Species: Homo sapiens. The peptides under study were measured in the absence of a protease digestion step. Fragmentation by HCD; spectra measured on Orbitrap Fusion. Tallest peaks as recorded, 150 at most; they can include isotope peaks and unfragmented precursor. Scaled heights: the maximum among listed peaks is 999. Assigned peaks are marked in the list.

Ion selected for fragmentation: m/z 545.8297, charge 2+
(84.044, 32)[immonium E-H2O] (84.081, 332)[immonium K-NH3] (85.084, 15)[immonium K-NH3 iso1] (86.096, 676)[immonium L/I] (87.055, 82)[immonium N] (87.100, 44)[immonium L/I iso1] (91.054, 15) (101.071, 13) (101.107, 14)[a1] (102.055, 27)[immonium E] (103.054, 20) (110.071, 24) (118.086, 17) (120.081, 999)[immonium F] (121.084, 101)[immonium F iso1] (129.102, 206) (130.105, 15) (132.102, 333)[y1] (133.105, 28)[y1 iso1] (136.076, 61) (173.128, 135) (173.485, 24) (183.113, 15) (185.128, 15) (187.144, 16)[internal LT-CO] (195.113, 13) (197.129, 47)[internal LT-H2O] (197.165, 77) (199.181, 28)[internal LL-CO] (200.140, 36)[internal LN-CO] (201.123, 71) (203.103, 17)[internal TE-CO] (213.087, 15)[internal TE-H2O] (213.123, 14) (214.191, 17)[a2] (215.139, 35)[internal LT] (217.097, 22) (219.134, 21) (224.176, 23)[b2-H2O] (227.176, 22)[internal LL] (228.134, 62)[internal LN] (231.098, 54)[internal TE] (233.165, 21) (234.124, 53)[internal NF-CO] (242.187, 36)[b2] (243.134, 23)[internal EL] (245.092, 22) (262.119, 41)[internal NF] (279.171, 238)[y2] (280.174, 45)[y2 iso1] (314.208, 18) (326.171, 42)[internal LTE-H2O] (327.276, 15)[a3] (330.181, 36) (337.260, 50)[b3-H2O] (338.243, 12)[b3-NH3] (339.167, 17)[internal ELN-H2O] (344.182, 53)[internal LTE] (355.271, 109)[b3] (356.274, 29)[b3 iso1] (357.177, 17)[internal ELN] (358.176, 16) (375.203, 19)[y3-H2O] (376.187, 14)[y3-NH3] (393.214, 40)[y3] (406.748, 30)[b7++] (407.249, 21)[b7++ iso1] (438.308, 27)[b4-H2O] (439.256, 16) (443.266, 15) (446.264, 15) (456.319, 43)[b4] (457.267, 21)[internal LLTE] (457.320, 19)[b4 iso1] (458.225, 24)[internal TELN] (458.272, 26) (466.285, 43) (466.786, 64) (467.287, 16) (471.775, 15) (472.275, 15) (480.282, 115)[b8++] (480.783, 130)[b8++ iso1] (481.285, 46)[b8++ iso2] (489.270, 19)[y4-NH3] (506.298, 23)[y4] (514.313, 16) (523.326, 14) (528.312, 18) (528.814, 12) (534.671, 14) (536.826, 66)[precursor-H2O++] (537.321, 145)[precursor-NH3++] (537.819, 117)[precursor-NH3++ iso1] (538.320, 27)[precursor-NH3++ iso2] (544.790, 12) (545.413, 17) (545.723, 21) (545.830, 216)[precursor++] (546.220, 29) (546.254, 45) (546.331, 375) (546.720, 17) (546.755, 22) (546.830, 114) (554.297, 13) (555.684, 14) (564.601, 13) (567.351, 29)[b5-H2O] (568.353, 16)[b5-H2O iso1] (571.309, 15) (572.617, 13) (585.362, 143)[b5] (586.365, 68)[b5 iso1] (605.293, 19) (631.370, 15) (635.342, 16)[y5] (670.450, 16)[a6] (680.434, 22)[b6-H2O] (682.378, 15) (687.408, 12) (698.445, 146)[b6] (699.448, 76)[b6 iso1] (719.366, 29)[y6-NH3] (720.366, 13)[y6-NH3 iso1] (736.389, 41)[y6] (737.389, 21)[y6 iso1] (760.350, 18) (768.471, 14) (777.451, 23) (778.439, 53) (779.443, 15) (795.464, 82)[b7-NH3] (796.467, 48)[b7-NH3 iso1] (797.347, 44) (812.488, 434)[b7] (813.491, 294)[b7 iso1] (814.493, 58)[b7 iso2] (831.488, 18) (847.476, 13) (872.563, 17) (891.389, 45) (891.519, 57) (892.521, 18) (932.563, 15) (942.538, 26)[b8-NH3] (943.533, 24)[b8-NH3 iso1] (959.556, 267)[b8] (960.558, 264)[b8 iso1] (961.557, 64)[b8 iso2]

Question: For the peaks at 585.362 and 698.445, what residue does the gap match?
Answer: A gap of 113.083 fits leucine or isoleucine (L/I), residue mass 113.084.

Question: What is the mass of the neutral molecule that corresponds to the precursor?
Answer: 1089.645 Da = 2 × (m/z − 1.00728).

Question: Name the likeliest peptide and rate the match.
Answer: KLLTELNFL - 99%

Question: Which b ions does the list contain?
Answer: b2, b3, b4, b5, b6, b7 and b8.